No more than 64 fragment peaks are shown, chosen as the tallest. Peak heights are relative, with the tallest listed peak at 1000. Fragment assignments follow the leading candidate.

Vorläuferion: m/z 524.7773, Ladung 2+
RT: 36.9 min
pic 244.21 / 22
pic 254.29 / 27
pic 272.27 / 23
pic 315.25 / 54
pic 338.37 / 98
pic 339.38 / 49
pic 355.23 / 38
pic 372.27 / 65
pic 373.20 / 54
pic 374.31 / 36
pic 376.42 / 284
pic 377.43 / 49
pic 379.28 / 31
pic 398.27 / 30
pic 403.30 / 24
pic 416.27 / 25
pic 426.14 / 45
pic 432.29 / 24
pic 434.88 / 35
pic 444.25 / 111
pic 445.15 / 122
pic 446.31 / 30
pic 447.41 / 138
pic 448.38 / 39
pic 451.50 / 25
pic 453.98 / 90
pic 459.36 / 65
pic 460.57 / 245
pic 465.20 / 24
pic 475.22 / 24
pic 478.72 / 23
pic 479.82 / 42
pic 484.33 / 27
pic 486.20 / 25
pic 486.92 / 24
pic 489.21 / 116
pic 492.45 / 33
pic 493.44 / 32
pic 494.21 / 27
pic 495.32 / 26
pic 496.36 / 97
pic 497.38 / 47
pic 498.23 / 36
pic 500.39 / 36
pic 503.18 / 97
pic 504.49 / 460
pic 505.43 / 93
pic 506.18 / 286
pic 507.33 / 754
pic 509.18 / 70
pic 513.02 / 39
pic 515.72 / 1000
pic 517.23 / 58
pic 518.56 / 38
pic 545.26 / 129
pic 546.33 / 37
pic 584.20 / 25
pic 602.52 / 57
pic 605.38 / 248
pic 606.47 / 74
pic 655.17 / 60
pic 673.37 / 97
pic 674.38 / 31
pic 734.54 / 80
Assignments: 315.25: b4 | 376.42: y1 | 377.43: y1 M+1 | 444.25: b5 | 447.41: y2 | 448.38: y2 M+1 | 453.98: y7++ | 504.49: y3 | 505.43: y3 M+1 | 515.72: precursor-H2O++ | 545.26: b6 | 546.33: b6 M+1 | 605.38: y4 | 606.47: y4 M+1 | 673.37: b8 | 674.38: b8 M+1 | 734.54: y5
Possible identities:
1. AAGDETGAK[+229.1629] (0.99)
PTMs: a TMT 6/10/11-plex tag on K9
Molecular formula: C40[13C]4H74N11[15N]O17
Calculated mass: 1047.5399 Da
Mass error: +0.1 ppm
Cleavages seen: 6 of 8
Measured neutral mass: 1047.540 Da
Residues whose order the peaks leave open: G3-D4

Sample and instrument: Species of origin: Mus musculus. Digestion protease: trypsin. Spectra were recorded on Orbitrap Fusion using CID fragmentation. Low-resolution MS/MS; allow 0.5 m/z on fragment masses.